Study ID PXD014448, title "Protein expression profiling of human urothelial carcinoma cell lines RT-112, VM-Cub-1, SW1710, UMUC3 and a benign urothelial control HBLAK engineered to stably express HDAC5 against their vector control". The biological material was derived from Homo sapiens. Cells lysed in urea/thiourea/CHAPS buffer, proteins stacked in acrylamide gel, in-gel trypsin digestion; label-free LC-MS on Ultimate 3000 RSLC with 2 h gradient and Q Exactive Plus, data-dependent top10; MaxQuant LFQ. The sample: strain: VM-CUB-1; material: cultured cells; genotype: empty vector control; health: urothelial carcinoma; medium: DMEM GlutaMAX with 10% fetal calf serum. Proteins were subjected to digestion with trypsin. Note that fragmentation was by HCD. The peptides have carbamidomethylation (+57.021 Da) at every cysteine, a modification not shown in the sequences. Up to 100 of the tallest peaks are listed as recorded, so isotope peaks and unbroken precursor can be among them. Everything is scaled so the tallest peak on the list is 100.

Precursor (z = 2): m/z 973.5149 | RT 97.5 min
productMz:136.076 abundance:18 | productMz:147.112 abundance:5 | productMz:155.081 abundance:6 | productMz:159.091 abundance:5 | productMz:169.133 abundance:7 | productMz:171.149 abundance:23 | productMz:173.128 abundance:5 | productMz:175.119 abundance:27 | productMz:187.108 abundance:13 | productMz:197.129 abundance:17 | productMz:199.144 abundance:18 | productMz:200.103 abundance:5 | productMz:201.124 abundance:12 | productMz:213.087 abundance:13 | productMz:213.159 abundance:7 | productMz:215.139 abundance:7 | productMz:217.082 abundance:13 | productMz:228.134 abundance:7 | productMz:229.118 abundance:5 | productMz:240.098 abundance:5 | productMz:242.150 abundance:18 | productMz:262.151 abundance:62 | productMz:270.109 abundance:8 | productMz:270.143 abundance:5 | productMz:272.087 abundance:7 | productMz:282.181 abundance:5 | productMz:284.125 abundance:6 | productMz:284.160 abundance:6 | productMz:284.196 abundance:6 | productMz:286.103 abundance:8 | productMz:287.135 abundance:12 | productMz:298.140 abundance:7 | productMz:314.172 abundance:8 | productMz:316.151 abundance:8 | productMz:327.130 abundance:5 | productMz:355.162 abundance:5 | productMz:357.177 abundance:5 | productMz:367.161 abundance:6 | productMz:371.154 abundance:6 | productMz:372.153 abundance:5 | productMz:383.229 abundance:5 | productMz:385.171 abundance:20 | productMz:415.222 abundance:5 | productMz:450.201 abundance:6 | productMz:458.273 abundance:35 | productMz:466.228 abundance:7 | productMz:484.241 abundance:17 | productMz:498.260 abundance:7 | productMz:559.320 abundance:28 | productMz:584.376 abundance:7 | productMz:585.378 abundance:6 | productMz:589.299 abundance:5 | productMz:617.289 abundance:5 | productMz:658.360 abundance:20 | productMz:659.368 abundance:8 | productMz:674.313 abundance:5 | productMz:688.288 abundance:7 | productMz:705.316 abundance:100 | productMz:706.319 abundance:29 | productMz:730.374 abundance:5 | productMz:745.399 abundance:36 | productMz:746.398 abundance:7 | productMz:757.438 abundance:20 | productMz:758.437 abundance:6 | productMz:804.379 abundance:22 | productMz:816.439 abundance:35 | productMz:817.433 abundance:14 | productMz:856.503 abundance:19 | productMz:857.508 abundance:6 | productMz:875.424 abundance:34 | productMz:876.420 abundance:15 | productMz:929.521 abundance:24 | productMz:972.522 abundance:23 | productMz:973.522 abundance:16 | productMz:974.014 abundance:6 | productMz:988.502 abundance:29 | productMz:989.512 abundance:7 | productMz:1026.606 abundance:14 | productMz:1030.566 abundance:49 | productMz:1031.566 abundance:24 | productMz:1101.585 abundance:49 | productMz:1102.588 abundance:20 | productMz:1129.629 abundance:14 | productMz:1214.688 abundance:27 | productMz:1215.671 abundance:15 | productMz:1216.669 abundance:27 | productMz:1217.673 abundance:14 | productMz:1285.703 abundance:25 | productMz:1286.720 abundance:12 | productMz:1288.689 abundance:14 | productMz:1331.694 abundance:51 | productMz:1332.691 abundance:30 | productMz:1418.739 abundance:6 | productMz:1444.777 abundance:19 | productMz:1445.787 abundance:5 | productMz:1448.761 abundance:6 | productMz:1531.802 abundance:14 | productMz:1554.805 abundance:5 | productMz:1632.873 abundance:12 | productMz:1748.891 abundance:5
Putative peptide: VVDTSIDSVTLAWTPVSR
Est. probability: 99%
Monoisotopic mass: 1945.0157 Da
Precursor mass error: -0.2 ppm
Explained intensity: 41%
Cleavages seen: 15 of 17
Source protein: Collagen alpha-1(VII) chain (COL7A1, Q02388)
Order not shown by the fragments: P15-V16
Peak identities: 159.091 (immonium W), 171.149 (a2), 175.119 (y1), 199.144 (b2), 262.151 (y2), 284.160 (int. PVS), 298.140 (int. VDT-H2O), 314.172 (b3), 316.151 (int. VDT), 415.222 (b4), 458.273 (y4), 484.241 (b5-H2O), 559.320 (y5), 745.399 (y6), 746.398 (y6 iso1), 816.439 (y7), 929.521 (y8), 973.522 (parent++), 1030.566 (y9), 1031.566 (y9 iso1), 1129.629 (y10), 1216.669 (y11), 1217.673 (y11 iso1), 1331.694 (y12), 1332.691 (y12 iso1), 1444.777 (y13), 1445.787 (y13 iso1), 1531.802 (y14), 1632.873 (y15)